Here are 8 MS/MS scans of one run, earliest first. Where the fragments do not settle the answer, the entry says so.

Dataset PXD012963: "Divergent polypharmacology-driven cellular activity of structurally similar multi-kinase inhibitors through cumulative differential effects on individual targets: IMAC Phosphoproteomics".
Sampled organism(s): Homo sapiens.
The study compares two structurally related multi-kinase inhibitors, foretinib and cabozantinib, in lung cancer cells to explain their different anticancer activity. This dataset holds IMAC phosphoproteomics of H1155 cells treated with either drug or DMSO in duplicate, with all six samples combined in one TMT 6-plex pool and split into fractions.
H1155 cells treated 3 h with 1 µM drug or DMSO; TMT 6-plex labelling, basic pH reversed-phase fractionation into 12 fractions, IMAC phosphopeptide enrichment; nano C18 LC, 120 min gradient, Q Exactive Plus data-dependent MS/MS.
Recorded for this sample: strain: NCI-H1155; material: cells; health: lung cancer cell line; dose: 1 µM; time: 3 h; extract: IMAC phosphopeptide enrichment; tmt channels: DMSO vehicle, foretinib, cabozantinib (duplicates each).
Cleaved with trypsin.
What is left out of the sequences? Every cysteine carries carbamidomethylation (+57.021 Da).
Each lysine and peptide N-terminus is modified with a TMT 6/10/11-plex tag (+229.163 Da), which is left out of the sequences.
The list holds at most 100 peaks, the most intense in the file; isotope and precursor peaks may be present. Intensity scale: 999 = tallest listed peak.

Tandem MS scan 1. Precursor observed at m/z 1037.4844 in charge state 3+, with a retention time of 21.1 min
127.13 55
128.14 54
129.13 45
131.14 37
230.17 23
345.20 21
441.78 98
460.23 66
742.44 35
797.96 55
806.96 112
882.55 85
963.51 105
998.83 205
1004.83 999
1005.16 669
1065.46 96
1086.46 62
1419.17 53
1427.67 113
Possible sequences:
1. DDSHSAEDS(ph)EDEKEDHKNVR via the M+1 peak - fairly confident
Modifications: phosphorylation on S9 | Elemental formula: C115[13C]12H201N33[15N]3O52P | Protein: Nuclear ubiquitous casein and cyclin-dependent kinase substrate 1 (NUCKS1, Q9H1E3) | Location: 71-90 | Taxon: Homo sapiens
What each peak is: [(882.55, "y5"), (441.78, "y5++"), (742.44, "y8++ +KED"), (806.96, "y9++ +E"), (345.20, "b1 +D"), (460.23, "b2 +D"), (1086.46, "b8"), (797.96, "y9-H2O++"), (963.51, "y12-H3PO4++"), (1065.46, "b15-H3PO4++"), (1419.17, "b19-H3PO4++"), (230.17, "intact tag"), (127.13, "reporter"), (128.14, "reporter"), (129.13, "reporter"), (131.14, "reporter")]

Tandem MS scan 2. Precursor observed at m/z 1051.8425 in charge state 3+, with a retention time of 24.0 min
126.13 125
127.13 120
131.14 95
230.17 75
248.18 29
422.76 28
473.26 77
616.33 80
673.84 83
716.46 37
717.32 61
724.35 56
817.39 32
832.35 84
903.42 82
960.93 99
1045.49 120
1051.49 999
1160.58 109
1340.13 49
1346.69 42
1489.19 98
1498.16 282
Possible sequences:
1. GADEDDEKEWGDDEEEQPSKR via the M+2 peak - confident
Modifications: only the fixed ones | Elemental formula: C123[13C]12H206N31[15N]3O52 | Protein: Spliceosome associated factor 3, U4/U6 recycling protein (SART3, Q15020) | Location: 624-644 | Taxon: Homo sapiens
What each peak is: [(716.46, "y4"), (422.76, "y5++ +Q"), (616.33, "y8++ +EEE"), (1346.69, "y9 +D"), (673.84, "y9++"), (1160.58, "y15++"), (1340.13, "y18++ +EDD"), (473.26, "b3 +GAD"), (717.32, "b5 +ED"), (832.35, "b6 +D"), (724.35, "b9++ +EKE"), (817.39, "b10++ +W"), (903.42, "b12++ +GD"), (960.93, "b13++ +D"), (1489.19, "b20++"), (1045.49, "parent-NH3+++"), (230.17, "intact tag"), (126.13, "reporter"), (127.13, "reporter"), (131.14, "reporter")]

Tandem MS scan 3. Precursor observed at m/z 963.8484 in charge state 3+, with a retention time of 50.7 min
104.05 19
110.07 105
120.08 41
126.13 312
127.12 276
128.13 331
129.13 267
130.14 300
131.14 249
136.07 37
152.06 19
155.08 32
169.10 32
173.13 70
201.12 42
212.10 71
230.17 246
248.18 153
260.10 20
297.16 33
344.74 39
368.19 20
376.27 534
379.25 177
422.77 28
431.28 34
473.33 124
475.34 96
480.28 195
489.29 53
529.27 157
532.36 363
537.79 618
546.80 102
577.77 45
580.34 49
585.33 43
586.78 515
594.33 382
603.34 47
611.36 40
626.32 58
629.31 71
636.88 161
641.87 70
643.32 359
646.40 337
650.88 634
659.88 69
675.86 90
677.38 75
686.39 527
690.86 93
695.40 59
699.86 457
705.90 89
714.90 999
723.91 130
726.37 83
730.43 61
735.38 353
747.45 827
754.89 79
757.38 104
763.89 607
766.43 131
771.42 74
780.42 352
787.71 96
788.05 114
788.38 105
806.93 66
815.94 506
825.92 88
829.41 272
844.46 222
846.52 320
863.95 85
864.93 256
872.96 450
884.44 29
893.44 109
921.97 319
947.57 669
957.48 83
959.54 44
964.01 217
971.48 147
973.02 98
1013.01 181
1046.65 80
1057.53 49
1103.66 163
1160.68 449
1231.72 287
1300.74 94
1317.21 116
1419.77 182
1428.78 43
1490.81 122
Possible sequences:
1. T(ph)KSSDDLLAGMAGGVTVTNGVK via the M+1 peak - leaning
2. TKS(ph)SDDLLAGMAGGVTVTNGVK via the M+1 peak - doubtful
These differ only in where the modification sits.
Protein: Cytospin-A (SPECC1L, Q69YQ0) | Location: 52-73 | Taxon: Homo sapiens
What each peak is for the leading candidate: [(376.27, "y1 +K"), (475.34, "y2 +V"), (532.36, "y3 +G"), (646.40, "y4 +N"), (747.45, "y5 +T"), (846.52, "y6 +V"), (947.57, "y7 +T"), (1103.66, "y9 +GV"), (1160.68, "y10 +G"), (1231.72, "y11 +A"), (1419.77, "y13 +GM"), (1490.81, "y14 +A"), (1057.53, "b5"), (529.27, "b5++"), (586.78, "b6++ +D"), (643.32, "b7++ +L"), (699.86, "b8++ +L"), (735.38, "b9++ +A"), (763.89, "b10++ +G"), (829.41, "b11++ +M"), (864.93, "b12++ +A"), (893.44, "b13++ +G"), (971.48, "b15++ +GV"), (379.25, "b3-H3PO4++"), (422.77, "b4-H3PO4++"), (480.28, "b5-H3PO4++"), (537.79, "b6-H3PO4++"), (577.77, "b6-H2O++"), (594.33, "b7-H3PO4++"), (1300.74, "b8-H3PO4"), (650.88, "b8-H3PO4++"), (690.86, "b8-H2O++"), (686.39, "b9-H3PO4++"), (714.90, "b10-H3PO4++"), (754.89, "b10-H2O++"), (780.42, "b11-H3PO4++"), (815.94, "b12-H3PO4++"), (844.46, "b13-H3PO4++"), (884.44, "b13-H2O++"), (872.96, "b14-H3PO4++"), (973.02, "b16-H3PO4++"), (1013.01, "b16-H2O++"), (201.12, "int. VT"), (260.10, "int. AGM"), (104.05, "imm(M)"), (230.17, "intact tag"), (126.13, "reporter"), (127.12, "reporter"), (128.13, "reporter"), (129.13, "reporter"), (130.14, "reporter"), (131.14, "reporter")]

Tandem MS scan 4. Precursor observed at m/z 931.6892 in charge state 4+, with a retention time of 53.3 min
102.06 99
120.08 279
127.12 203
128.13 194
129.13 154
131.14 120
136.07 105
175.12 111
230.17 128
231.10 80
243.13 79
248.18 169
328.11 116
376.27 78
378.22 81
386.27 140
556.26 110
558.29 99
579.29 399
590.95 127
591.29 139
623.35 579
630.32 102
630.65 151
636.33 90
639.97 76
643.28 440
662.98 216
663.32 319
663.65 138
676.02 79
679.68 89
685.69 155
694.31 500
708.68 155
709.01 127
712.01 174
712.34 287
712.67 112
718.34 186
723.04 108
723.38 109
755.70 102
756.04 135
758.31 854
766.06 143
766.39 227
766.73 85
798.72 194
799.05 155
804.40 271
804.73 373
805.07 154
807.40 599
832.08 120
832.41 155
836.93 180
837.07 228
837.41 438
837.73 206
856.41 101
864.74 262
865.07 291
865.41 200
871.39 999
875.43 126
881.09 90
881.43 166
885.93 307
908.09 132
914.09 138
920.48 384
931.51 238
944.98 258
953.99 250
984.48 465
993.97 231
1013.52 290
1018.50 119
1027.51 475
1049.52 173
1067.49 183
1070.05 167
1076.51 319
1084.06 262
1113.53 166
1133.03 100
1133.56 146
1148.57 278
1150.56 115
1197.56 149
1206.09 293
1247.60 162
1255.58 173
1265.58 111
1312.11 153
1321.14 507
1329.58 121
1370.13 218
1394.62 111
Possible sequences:
1. RPSQGPPARS(ph)PSQDFSFIEDTEILDSAM(ox)YR via the M+1 peak - fairly confident
Modifications: phosphorylation on S10 and oxidation on M28 | Elemental formula: C155[13C]4H246N42[15N]O56PS | Protein: 182 kDa tankyrase-1-binding protein (TNKS1BP1, Q9C0C2) | Location: 1543-1572 | Taxon: Homo sapiens
What each peak is: [(175.12, "y1 +R"), (556.26, "y4 +AM(ox)Y"), (643.28, "y5 +S"), (758.31, "y6 +D"), (871.39, "y7 +L"), (984.48, "y8 +I"), (1113.53, "y9 +E"), (1329.58, "y11 +DT"), (386.27, "b1 +R"), (378.22, "b5++"), (885.93, "b14++"), (590.95, "b14+++"), (639.97, "b15+++ +F"), (1076.51, "b17++ +SF"), (755.70, "b18+++ +I"), (1197.56, "b19++ +E"), (798.72, "b19+++"), (1370.13, "b22++ +DTE"), (579.29, "y5-CH4SO"), (694.31, "y6-CH4SO"), (807.40, "y7-CH4SO"), (920.48, "y8-CH4SO"), (1049.52, "y9-CH4SO"), (623.35, "b10-H3PO4++"), (953.99, "b16-H3PO4++"), (993.97, "b16-H2O++"), (1027.51, "b17-H3PO4++"), (1084.06, "b18-H3PO4++"), (1148.57, "b19-H3PO4++"), (1206.09, "b20-H3PO4++"), (1321.14, "b22-H3PO4++"), (231.10, "int. TE"), (243.13, "int. IE"), (102.06, "imm(E)"), (120.08, "imm(F)"), (230.17, "intact tag"), (127.12, "reporter"), (128.13, "reporter"), (129.13, "reporter"), (131.14, "reporter"), (591.29, "b14+++ iso1"), (756.04, "b18+++ iso1"), (799.05, "b19+++ iso1")]

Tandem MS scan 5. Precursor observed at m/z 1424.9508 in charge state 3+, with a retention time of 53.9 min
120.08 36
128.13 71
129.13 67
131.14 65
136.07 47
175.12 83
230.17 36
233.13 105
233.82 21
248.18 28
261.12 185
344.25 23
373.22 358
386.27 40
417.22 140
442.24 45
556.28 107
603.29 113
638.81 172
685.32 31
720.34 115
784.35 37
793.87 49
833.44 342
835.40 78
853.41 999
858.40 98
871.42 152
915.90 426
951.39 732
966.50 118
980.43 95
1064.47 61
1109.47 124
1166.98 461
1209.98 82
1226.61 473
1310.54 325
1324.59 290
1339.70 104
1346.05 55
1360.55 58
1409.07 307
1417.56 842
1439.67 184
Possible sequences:
1. RANFDEENAYFEDEEEDSSNVDLPYIPAENS(ph)PTR via the M+1 peak - fairly confident
2. RANFDEENAYFEDEEEDSSN(deam)VDLPYIPAENS(ph)PTR - doubtful
The extra dalton could be deamidation or an isotope peak.
Modifications: phosphorylation on S31 | Elemental formula: C177[13C]4H265N45[15N]O72P | Protein: ATP-dependent RNA helicase DDX42 (DDX42, Q86XP3) | Location: 66-99 | Taxon: Homo sapiens
What each peak is for the leading candidate: [(175.12, "y1 +R"), (373.22, "y3 +PT"), (951.39, "y8"), (1064.47, "y9 +I"), (1324.59, "y11 +PY"), (386.27, "b1 +R"), (833.44, "b5"), (417.22, "b5++"), (603.29, "b8++ +EEN"), (638.81, "b9++ +A"), (1439.67, "b10 +Y"), (720.34, "b10++"), (793.87, "b11++ +F"), (858.40, "b12++ +E"), (915.90, "b13++ +D"), (980.43, "b14++ +E"), (1109.47, "b16++ +EE"), (1166.98, "b17++ +D"), (442.24, "y4-H3PO4"), (556.28, "y5-H3PO4"), (685.32, "y6-H3PO4"), (853.41, "y8-H3PO4"), (966.50, "y9-H3PO4"), (1226.61, "y11-H3PO4"), (1339.70, "y12-H3PO4"), (1409.07, "b22-H2O++"), (233.13, "int. PY-CO"), (261.12, "int. PY"), (120.08, "imm(F)"), (136.07, "imm(Y)"), (230.17, "intact tag"), (128.13, "reporter"), (129.13, "reporter"), (131.14, "reporter")]

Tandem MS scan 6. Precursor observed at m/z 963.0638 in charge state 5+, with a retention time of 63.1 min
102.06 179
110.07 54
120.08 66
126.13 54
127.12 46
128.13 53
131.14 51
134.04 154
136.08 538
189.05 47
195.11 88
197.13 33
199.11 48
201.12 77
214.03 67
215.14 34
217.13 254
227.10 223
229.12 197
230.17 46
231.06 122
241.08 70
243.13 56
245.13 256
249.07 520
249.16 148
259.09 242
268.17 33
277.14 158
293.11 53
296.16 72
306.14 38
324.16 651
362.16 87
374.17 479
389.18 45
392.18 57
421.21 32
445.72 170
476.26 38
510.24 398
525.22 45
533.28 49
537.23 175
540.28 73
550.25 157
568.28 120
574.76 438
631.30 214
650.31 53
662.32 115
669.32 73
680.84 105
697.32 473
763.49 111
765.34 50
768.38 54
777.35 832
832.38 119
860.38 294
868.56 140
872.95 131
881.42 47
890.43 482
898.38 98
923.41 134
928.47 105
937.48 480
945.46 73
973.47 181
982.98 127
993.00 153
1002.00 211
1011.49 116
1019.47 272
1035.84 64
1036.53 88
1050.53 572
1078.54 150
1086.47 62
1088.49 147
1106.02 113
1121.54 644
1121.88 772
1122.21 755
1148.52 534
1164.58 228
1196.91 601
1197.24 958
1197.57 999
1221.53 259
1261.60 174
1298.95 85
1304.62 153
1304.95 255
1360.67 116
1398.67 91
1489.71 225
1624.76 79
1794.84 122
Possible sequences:
1. DTSEDIEELVEPVAAHGPKIEEEEQEPEPPEPFEYIDD via the M+2 peak - fairly confident
Modifications: only the fixed ones | Elemental formula: C206[13C]8H320N44[15N]2O79 | Protein: 26S proteasome non-ATPase regulatory subunit 1 (PSMD1, Q99460) | Location: 916-953 | Taxon: Homo sapiens
What each peak is: [(134.04, "y1 +D"), (249.07, "y2 +D"), (362.16, "y3 +I"), (525.22, "y4 +Y"), (898.38, "y7 +PFE"), (1221.53, "y10 +PPE"), (533.28, "b3 +DTS"), (662.32, "b4 +E"), (777.35, "b5 +D"), (890.43, "b6 +I"), (1019.47, "b7 +E"), (1148.52, "b8 +E"), (1261.60, "b9 +L"), (1360.67, "b10 +V"), (1489.71, "b11 +E"), (982.98, "b16++"), (1011.49, "b17++ +G"), (1035.84, "b24+++"), (1078.54, "b25+++ +Q"), (1121.54, "b26+++ +E"), (1196.91, "b28+++ +PE"), (1304.62, "b31+++ +PPE"), (231.06, "y2-H2O"), (268.17, "int. PVA"), (306.14, "int. PEP-H2O"), (324.16, "int. PEP"), (374.17, "int. EPF"), (392.18, "int. YID"), (421.21, "int. PEPP"), (476.26, "int. PVAAH"), (537.23, "int. PFEY"), (550.25, "int. PEPPE"), (568.28, "int. PPEPF"), (650.31, "int. PFEYI"), (697.32, "int. PPEPFE"), (765.34, "int. PFEYID"), (102.06, "imm(E)"), (110.07, "imm(H)"), (120.08, "imm(F)"), (136.08, "imm(Y)"), (230.17, "intact tag"), (126.13, "reporter"), (127.12, "reporter"), (128.13, "reporter"), (131.14, "reporter"), (1121.88, "b26+++ iso1"), (1122.21, "b26+++ iso2"), (1197.24, "b28+++ iso1"), (1197.57, "b28+++ iso2"), (1304.95, "b31+++ iso1")]

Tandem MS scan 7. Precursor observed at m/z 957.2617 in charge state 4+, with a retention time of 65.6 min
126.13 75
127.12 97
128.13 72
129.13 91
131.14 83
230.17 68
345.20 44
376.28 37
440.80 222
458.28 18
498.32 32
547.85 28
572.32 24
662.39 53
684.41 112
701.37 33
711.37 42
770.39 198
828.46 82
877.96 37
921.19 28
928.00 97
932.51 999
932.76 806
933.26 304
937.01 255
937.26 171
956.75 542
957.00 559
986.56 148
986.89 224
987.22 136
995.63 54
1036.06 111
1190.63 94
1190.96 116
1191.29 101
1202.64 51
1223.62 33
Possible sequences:
1. DLNES(ph)PVKSFVSISEATDCLVDFKK via the M+1 peak - confident
Modifications: phosphorylation on S5 | Elemental formula: C156[13C]16H279N34[15N]4O54PS | Protein: BRCA1-A complex subunit RAP80 (UIMC1, Q96RL1) | Location: 673-697 | Taxon: Homo sapiens
What each peak is: [(376.28, "y1 +K"), (440.80, "y3++ +FK"), (995.63, "y4 +D"), (498.32, "y4++"), (547.85, "y5++ +V"), (684.41, "y7++ +CL"), (1036.06, "y14++"), (1202.64, "y17++ +SFV"), (921.19, "y18+++ +K"), (986.56, "y20+++ +PV"), (345.20, "b1 +D"), (458.28, "b2 +L"), (572.32, "b3 +N"), (701.37, "b4 +E"), (711.37, "b8++"), (877.96, "b11++ +SFV"), (770.39, "b5-H3PO4"), (662.39, "b8-H3PO4++"), (230.17, "intact tag"), (126.13, "reporter"), (127.12, "reporter"), (128.13, "reporter"), (129.13, "reporter"), (131.14, "reporter"), (986.89, "y20+++ iso1"), (987.22, "y20+++ iso2")]

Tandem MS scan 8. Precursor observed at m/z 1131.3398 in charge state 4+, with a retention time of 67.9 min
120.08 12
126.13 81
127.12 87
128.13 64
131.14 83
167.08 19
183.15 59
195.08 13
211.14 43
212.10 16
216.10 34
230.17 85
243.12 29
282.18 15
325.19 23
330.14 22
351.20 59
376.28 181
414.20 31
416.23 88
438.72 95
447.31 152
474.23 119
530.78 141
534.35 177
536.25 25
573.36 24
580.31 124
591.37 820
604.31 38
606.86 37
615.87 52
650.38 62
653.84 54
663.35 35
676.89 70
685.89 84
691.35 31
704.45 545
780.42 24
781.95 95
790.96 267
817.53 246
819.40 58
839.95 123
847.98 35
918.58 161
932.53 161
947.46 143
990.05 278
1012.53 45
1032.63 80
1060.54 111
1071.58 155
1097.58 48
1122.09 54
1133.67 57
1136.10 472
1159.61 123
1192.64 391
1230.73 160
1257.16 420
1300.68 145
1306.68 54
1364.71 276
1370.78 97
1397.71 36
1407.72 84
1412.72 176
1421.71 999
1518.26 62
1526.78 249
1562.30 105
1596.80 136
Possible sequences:
1. ADTSSQGALVFLSKDYEIESQNPLAS(ph)PTNTLLGSAK via the M+2 peak - fairly confident
Modifications: phosphorylation on S26 | Elemental formula: C187[13C]12H323N45[15N]3O68P | Protein: FMR1-interacting protein NUFIP2 (NUFIP2, Q7Z417) | Location: 604-639 | Taxon: Homo sapiens
What each peak is: [(376.28, "y1 +K"), (447.31, "y2 +A"), (534.35, "y3 +S"), (591.37, "y4 +G"), (704.45, "y5 +L"), (817.53, "y6 +L"), (918.58, "y7 +T"), (1032.63, "y8 +N"), (1133.67, "y9 +T"), (1230.73, "y10 +P"), (615.87, "y10++"), (1397.71, "y11 +S(ph)"), (839.95, "y14++ +PLA"), (416.23, "b2 +AD"), (604.31, "b4 +TS"), (691.35, "b5 +S"), (819.40, "b6 +Q"), (947.46, "b8 +GA"), (1060.54, "b9 +L"), (1159.61, "b10 +V"), (1306.68, "b11 +F"), (932.53, "b14++ +LSK"), (990.05, "b15++ +D"), (1071.58, "b16++ +Y"), (1136.10, "b17++ +E"), (1192.64, "b18++ +I"), (1257.16, "b19++ +E"), (1300.68, "b20++ +S"), (1364.71, "b21++ +Q"), (1562.30, "b25++"), (573.36, "y4-H2O"), (606.86, "y10-H2O++"), (650.38, "y11-H3PO4++"), (1370.78, "y12-H3PO4"), (685.89, "y12-H3PO4++"), (790.96, "y14-H3PO4++"), (847.98, "y15-H3PO4++"), (1412.72, "b22-H2O++"), (663.35, "a5"), (183.15, "int. PL-CO"), (211.14, "int. PL"), (212.10, "int. NP"), (216.10, "int. SQ"), (282.18, "int. PLA"), (325.19, "int. NPL"), (330.14, "int. SQN"), (414.20, "int. PTNT"), (120.08, "imm(F)"), (230.17, "intact tag"), (126.13, "reporter"), (127.12, "reporter"), (128.13, "reporter"), (131.14, "reporter")]